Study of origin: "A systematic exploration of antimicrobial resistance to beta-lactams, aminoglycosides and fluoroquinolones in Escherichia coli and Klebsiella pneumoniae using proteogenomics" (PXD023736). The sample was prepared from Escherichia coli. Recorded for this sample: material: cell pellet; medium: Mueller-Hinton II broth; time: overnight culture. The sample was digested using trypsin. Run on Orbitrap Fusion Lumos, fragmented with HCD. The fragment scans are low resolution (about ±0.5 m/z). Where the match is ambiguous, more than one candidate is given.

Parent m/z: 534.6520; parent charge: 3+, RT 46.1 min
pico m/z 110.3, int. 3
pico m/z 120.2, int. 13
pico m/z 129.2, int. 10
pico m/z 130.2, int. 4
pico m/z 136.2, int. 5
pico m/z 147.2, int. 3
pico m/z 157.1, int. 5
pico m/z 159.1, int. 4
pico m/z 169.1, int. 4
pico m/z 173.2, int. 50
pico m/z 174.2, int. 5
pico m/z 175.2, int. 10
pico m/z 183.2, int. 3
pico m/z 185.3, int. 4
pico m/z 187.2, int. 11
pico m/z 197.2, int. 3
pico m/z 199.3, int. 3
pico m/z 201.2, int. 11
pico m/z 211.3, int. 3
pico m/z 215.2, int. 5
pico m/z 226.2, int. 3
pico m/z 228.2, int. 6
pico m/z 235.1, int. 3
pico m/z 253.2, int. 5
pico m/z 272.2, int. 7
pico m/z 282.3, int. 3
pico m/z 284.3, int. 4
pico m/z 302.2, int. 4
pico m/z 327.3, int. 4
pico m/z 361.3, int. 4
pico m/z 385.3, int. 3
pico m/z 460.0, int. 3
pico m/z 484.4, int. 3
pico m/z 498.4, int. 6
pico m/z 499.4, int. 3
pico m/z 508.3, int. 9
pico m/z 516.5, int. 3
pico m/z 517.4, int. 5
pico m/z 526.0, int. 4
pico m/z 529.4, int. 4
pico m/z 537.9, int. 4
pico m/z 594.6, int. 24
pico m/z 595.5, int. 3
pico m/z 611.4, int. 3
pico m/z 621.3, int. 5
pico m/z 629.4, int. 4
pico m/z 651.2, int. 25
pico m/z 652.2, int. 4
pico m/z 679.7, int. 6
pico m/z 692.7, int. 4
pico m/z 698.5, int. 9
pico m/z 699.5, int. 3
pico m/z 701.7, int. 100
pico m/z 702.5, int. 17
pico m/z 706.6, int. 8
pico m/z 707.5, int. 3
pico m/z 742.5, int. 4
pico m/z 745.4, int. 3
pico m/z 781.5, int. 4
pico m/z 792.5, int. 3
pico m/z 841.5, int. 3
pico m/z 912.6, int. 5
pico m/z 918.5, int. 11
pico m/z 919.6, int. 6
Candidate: SLTIIRPTVIFGER (confident)
PTMs: none
Backbone bonds with an ion: 10 of 13
Protein match: N-acetyl-alpha-D-glucosaminyl-diphospho-ditrans,octacis-undecaprenol 4-epimerase (gnu, Q8X7P7)
Location: 155-168
Precursor neutral mass: 1600.934 Da
Peak labels: 175.2 y1 | 361.3 y3 | 508.3 y4 | 621.3 y5 | 918.5 y8 | 537.9 y9++ | 594.6 y10++ | 651.2 y11++ | 701.7 y12++ | 201.2 b2 | 302.2 b3 | 781.5 b7 | 157.1 y1-H2O | 173.2 a2 | 120.2 imm F | 919.6 y8 iso1